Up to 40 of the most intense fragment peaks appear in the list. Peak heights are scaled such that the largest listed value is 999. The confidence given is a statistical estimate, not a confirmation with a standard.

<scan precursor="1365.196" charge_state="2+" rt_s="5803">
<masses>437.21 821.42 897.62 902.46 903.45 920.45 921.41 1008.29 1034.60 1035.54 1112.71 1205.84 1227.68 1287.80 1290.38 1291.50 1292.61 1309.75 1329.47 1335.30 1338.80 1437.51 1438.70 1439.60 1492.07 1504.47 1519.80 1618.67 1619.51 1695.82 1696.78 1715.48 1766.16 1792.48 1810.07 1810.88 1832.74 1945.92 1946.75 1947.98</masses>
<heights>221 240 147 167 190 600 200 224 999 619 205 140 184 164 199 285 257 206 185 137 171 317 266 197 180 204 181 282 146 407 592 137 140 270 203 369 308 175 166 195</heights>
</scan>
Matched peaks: 437.21: y4, 897.62: y8, 1438.70: y13, 1695.82: y15, 821.42: b5, 920.45: b6, 1034.60: b7, 1291.50: b9, 1618.67: b12, 1832.74: b14, 1945.92: b15, 902.46: b6-H2O, 903.45: b6-NH3, 921.41: b6 iso1, 1035.54: b7 iso1, 1292.61: b9 iso1, 1439.60: y13 iso1, 1619.51: b12 iso1, 1946.75: b15 iso1
Candidates, best first: {"[+304.2071]-ATENTVNPC[+57.0215]PDDTLISFLPLAH": "probable, 90%"}
Mods: a TMTpro tag on the N-terminus and carbamidomethylation on C9; Bond coverage: 8 of 21; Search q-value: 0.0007; Protein match: Long-chain-fatty-acid--CoA ligase 1 (ACSL1, P33121); Position in protein: 303-324; Taxon: Homo sapiens; Termini: one end was not made by the enzyme; Order taken from the database: A1-T5, P8-C9, P10-D12, T13-L14, S16-L18, P19-H22

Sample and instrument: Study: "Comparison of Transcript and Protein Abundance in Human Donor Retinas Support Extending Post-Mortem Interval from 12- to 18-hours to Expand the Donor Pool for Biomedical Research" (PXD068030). Organism: Homo sapiens. Recorded for this sample: material: retina (macular punch inferior to fovea); mixed in multiplex: post-mortem interval 12 h and 18 h, 7 donors; fraction: high pH fraction 25% acetonitrile. Protease used: trypsin. Instrument used: Orbitrap Eclipse. Fragmentation used: CID. Expect fragment mass errors of up to 0.5 m/z.